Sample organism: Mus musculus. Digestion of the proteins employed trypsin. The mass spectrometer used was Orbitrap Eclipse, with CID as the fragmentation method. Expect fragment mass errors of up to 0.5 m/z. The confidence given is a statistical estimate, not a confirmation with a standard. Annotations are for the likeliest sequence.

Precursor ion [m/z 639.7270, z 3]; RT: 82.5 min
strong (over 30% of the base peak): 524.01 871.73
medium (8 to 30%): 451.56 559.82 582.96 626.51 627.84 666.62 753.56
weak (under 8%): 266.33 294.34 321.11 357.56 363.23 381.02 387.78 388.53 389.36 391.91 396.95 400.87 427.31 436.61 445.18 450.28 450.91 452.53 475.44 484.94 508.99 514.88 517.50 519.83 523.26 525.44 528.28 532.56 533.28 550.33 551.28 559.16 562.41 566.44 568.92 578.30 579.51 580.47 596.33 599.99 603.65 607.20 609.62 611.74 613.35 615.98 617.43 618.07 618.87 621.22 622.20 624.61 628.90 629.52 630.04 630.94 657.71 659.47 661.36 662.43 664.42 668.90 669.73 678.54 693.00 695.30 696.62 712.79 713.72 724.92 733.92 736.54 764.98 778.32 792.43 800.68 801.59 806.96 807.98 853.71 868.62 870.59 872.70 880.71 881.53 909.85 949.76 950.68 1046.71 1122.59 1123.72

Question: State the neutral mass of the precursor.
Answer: Subtract 1.00728 from the m/z and multiply the result by 3: 1916.159 Da.

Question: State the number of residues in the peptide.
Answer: The peptide is 13 residues long.

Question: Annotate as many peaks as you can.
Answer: 451.56 -> y1 +K[+304.2071], 579.51 -> y2 +Q, 666.62 -> y3 +S, 753.56 -> y4 +S, 949.76 -> y6 +PV, 1046.71 -> y7 +P, 524.01 -> y7++, 559.82 -> y8++ +A, 517.50 -> b2 +[+304.2071]-VI, 800.68 -> b5 +PVS, 871.73 -> b6 +A, 484.94 -> b7++ +P, 582.96 -> b9++ +PV, 626.51 -> b10++ +S, 736.54 -> y4-NH3, 853.71 -> b6-H2O, 452.53 -> y1 iso1, 580.47 -> y2 iso1, 801.59 -> b5 iso1, 872.70 -> b6 iso1, 950.68 -> y6 iso1

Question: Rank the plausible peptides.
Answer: [+304.2071]-VIPVSAPPVSSQK[+304.2071] [99%]

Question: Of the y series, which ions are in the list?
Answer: y1, y2, y3, y4, y6, y7 and y8.

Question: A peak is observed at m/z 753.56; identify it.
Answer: The peak at m/z 753.56 is assigned to y4, which represents the last 4 residues (SSQK), charge 1+.

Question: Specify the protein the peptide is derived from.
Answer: MAGUK p55 subfamily member 4 (Mpp4, Q6P7F1), residues 230 to 242.